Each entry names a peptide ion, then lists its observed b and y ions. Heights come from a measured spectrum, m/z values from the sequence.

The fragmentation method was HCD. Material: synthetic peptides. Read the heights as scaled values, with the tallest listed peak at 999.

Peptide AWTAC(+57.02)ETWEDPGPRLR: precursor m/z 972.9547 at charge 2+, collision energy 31
mz 175.119 intensity 40 y1
mz 258.124 intensity 34 b2
mz 359.171 intensity 28 b3
mz 590.239 intensity 25 b5
mz 613.817 intensity 19 y10(2+)
mz 695.431 intensity 999 y6
mz 719.282 intensity 21 b6
mz 820.329 intensity 38 b7
mz 844.396 intensity 16 y14(2+)
mz 1006.409 intensity 28 b8
mz 1250.478 intensity 96 b10

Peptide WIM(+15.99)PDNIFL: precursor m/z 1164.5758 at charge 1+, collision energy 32
mz 279.170 intensity 115 y2
mz 300.171 intensity 639 b2
mz 447.206 intensity 999 b3
mz 659.286 intensity 120 b5
mz 718.377 intensity 324 y6
mz 773.329 intensity 184 b6
mz 865.412 intensity 57 y7
mz 886.413 intensity 163 b7
mz 1033.481 intensity 31 b8

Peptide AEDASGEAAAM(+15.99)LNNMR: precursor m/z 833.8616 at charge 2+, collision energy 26
mz 175.119 intensity 171 y1
mz 201.087 intensity 285 b2
mz 316.114 intensity 651 b3
mz 387.151 intensity 249 b4
mz 420.202 intensity 177 y3
mz 474.183 intensity 194 b5
mz 531.205 intensity 163 b6
mz 534.245 intensity 297 y4
mz 647.329 intensity 350 y5
mz 660.247 intensity 145 b7
mz 731.284 intensity 175 b8
mz 794.365 intensity 416 y6
mz 865.402 intensity 737 y7
mz 936.439 intensity 888 y8
mz 1007.476 intensity 999 y9
mz 1136.519 intensity 284 y10
mz 1193.540 intensity 634 y11
mz 1280.572 intensity 469 y12

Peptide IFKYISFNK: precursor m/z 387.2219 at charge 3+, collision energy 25
mz 147.113 intensity 74 y1
mz 204.616 intensity 9 y3(2+)
mz 248.132 intensity 37 y4(2+)
mz 261.156 intensity 183 y2
mz 261.160 intensity 183 b2
mz 276.663 intensity 5 b4(2+)
mz 333.205 intensity 6 b5(2+)
mz 389.255 intensity 23 b3
mz 408.224 intensity 150 y3
mz 450.253 intensity 341 y7(2+)
mz 450.255 intensity 341 b7(2+)
mz 495.256 intensity 581 y4
mz 523.787 intensity 999 y8(2+)
mz 552.318 intensity 125 b4
mz 608.340 intensity 236 y5
mz 665.402 intensity 13 b5
mz 752.434 intensity 7 b6
mz 771.404 intensity 956 y6
mz 899.499 intensity 40 y7
mz 899.503 intensity 40 b7

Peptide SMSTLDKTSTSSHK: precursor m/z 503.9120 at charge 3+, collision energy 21
mz 147.113 intensity 4 y1
mz 219.080 intensity 130 b2
mz 280.145 intensity 5 y5(2+)
mz 306.112 intensity 22 b3
mz 323.661 intensity 4 y6(2+)
mz 374.185 intensity 7 y7(2+)
mz 432.710 intensity 4 b8(2+)
mz 438.233 intensity 8 y8(2+)
mz 458.236 intensity 13 y4
mz 476.226 intensity 9 b9(2+)
mz 495.746 intensity 25 y9(2+)
mz 552.288 intensity 47 y10(2+)
mz 559.283 intensity 16 y5
mz 602.812 intensity 97 y11(2+)
mz 646.315 intensity 999 y6
mz 646.328 intensity 999 y12(2+)
mz 682.312 intensity 8 b13(2+)
mz 711.848 intensity 21 y13(2+)
mz 747.363 intensity 7 y7
mz 864.413 intensity 4 b8

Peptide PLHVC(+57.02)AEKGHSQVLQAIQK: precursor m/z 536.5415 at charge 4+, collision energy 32
mz 147.113 intensity 440 y1
mz 211.144 intensity 297 b2
mz 275.171 intensity 438 y2
mz 304.155 intensity 155 b5(2+)
mz 348.203 intensity 412 b3
mz 350.721 intensity 82 y6(2+)
mz 388.255 intensity 271 y3
mz 404.195 intensity 51 b7(2+)
mz 406.201 intensity 199 b11(3+)
mz 447.271 intensity 180 b4
mz 448.887 intensity 999 b12(3+)
mz 459.293 intensity 658 y4
mz 481.910 intensity 399 b13(3+)
mz 519.605 intensity 219 b14(3+)
mz 562.291 intensity 259 b15(3+)
mz 565.282 intensity 236 b10(2+)
mz 585.970 intensity 121 b16(3+)
mz 587.351 intensity 705 y5
mz 599.321 intensity 117 y16(3+)
mz 604.841 intensity 68 y11(2+)
mz 607.302 intensity 57 b5
mz 608.798 intensity 260 b11(2+)
mz 645.007 intensity 963 y17(3+)
mz 668.888 intensity 129 y12(2+)
mz 672.828 intensity 431 b12(2+)
mz 678.339 intensity 82 b6
mz 682.702 intensity 334 y18(3+)
mz 700.435 intensity 816 y6
mz 722.362 intensity 427 b13(2+)
mz 768.928 intensity 94 y14(2+)
mz 778.904 intensity 256 b14(2+)
mz 799.504 intensity 345 y7
mz 842.933 intensity 149 b15(2+)
mz 848.944 intensity 220 y15(2+)
mz 878.452 intensity 262 b16(2+)
mz 898.478 intensity 182 y16(2+)
mz 1014.594 intensity 73 y9

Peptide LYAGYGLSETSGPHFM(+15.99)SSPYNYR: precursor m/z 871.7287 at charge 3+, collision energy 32
mz 175.119 intensity 168 y1
mz 277.155 intensity 999 b2
mz 338.182 intensity 118 y2
mz 348.192 intensity 158 b3
mz 405.213 intensity 162 b4
mz 452.225 intensity 139 y3
mz 568.277 intensity 34 b5
mz 615.289 intensity 50 y4
mz 625.298 intensity 47 b6
mz 659.288 intensity 72 y10(2+)
mz 707.814 intensity 157 y11(2+)
mz 712.341 intensity 494 y5
mz 736.325 intensity 199 y12(2+)
mz 779.841 intensity 183 y13(2+)
mz 799.373 intensity 238 y6
mz 830.365 intensity 254 y14(2+)
mz 864.390 intensity 35 b16(2+)
mz 886.405 intensity 363 y7
mz 894.886 intensity 179 y15(2+)
mz 907.906 intensity 46 b17(2+)
mz 938.402 intensity 555 y16(2+)
mz 994.944 intensity 159 y17(2+)
mz 1023.455 intensity 469 y18(2+)
mz 1033.441 intensity 167 y8
mz 1104.986 intensity 93 y19(2+)
mz 1133.497 intensity 211 y20(2+)
mz 1138.502 intensity 36 b21(2+)
mz 1169.016 intensity 239 y21(2+)
mz 1180.509 intensity 158 y9
mz 1250.547 intensity 33 y22(2+)
mz 1317.568 intensity 36 y10
mz 1414.621 intensity 94 y11
mz 1471.642 intensity 84 y12
mz 1558.674 intensity 55 y13

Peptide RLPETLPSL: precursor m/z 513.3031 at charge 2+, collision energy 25
mz 132.102 intensity 28 y1
mz 219.134 intensity 28 y2
mz 270.192 intensity 12 b2
mz 299.171 intensity 11 b5(2+)
mz 316.187 intensity 687 y3
mz 355.713 intensity 21 b6(2+)
mz 404.240 intensity 25 b7(2+)
mz 429.271 intensity 18 y4
mz 447.756 intensity 16 b8(2+)
mz 496.288 intensity 16 b4
mz 597.336 intensity 69 b5
mz 710.420 intensity 999 b6
mz 756.414 intensity 6 y7
mz 894.504 intensity 59 b8

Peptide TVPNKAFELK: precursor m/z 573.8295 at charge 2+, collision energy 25
mz 147.113 intensity 12 y1
mz 201.123 intensity 111 b2
mz 260.197 intensity 39 y2
mz 298.176 intensity 1 b3
mz 368.224 intensity 1 y6(2+)
mz 389.239 intensity 3 y3
mz 425.245 intensity 5 y7(2+)
mz 473.771 intensity 999 y8(2+)
mz 523.306 intensity 12 y9(2+)
mz 536.308 intensity 5 y4
mz 607.345 intensity 13 y5
mz 611.351 intensity 1 b6
mz 735.440 intensity 10 y6
mz 758.420 intensity 2 b7
mz 849.483 intensity 9 y7
mz 887.462 intensity 12 b8
mz 946.536 intensity 219 y8
mz 1000.546 intensity 2 b9

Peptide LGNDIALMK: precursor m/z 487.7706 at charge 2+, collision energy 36
mz 147.113 intensity 650 y1
mz 171.113 intensity 521 b2
mz 278.153 intensity 949 y2
mz 285.156 intensity 100 b3
mz 391.237 intensity 690 y3
mz 400.183 intensity 327 b4
mz 462.274 intensity 926 y4
mz 575.359 intensity 428 y5
mz 584.304 intensity 166 b6
mz 690.385 intensity 254 y6
mz 804.428 intensity 250 y7
mz 861.450 intensity 999 y8

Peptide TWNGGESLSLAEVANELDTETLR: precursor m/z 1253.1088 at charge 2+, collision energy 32
mz 175.119 intensity 199 y1
mz 288.134 intensity 343 b2
mz 288.203 intensity 52 y2
mz 389.251 intensity 223 y3
mz 402.177 intensity 98 b3
mz 459.199 intensity 64 b4
mz 516.220 intensity 31 b5
mz 518.293 intensity 122 y4
mz 619.341 intensity 747 y5
mz 645.263 intensity 76 b6
mz 732.295 intensity 46 b7
mz 734.368 intensity 363 y6
mz 845.379 intensity 49 b8
mz 847.452 intensity 277 y7
mz 932.411 intensity 46 b9
mz 976.495 intensity 232 y8
mz 1045.495 intensity 27 b10
mz 1090.537 intensity 477 y9
mz 1161.575 intensity 999 y10
mz 1260.643 intensity 588 y11
mz 1389.686 intensity 574 y12
mz 1460.723 intensity 930 y13
mz 1573.807 intensity 359 y14
mz 1660.839 intensity 630 y15
mz 1773.923 intensity 102 y16
mz 1860.955 intensity 123 y17

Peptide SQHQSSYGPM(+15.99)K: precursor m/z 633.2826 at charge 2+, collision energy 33
mz 147.113 intensity 454 y1
mz 216.098 intensity 460 b2
mz 294.148 intensity 142 y2
mz 353.157 intensity 800 b3
mz 391.201 intensity 474 y3
mz 448.222 intensity 405 y4
mz 481.215 intensity 388 b4
mz 525.737 intensity 999 y9(2+)
mz 568.247 intensity 159 b5
mz 611.286 intensity 165 y5
mz 655.279 intensity 105 b6
mz 698.318 intensity 195 y6
mz 785.350 intensity 651 y7
mz 818.343 intensity 83 b7
mz 875.364 intensity 452 b8
mz 913.408 intensity 489 y8
mz 1050.467 intensity 373 y9

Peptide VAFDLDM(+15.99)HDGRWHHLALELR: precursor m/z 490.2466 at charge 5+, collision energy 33
mz 171.113 intensity 566 b2
mz 175.119 intensity 504 y1
mz 288.203 intensity 803 y2
mz 301.187 intensity 76 y5(2+)
mz 417.246 intensity 151 y3
mz 426.259 intensity 529 y7(2+)
mz 444.255 intensity 73 y10(3+)
mz 463.262 intensity 204 y11(3+)
mz 530.330 intensity 344 y4
mz 547.290 intensity 316 y13(3+)
mz 596.302 intensity 218 y14(3+)
mz 601.367 intensity 999 y5
mz 634.644 intensity 352 y15(3+)
mz 672.339 intensity 468 y16(3+)
mz 694.389 intensity 275 y11(2+)
mz 710.681 intensity 803 y17(3+)
mz 714.451 intensity 568 y6
mz 751.902 intensity 282 y12(2+)
mz 759.704 intensity 124 y18(3+)
mz 820.432 intensity 222 y13(2+)
mz 851.510 intensity 233 y7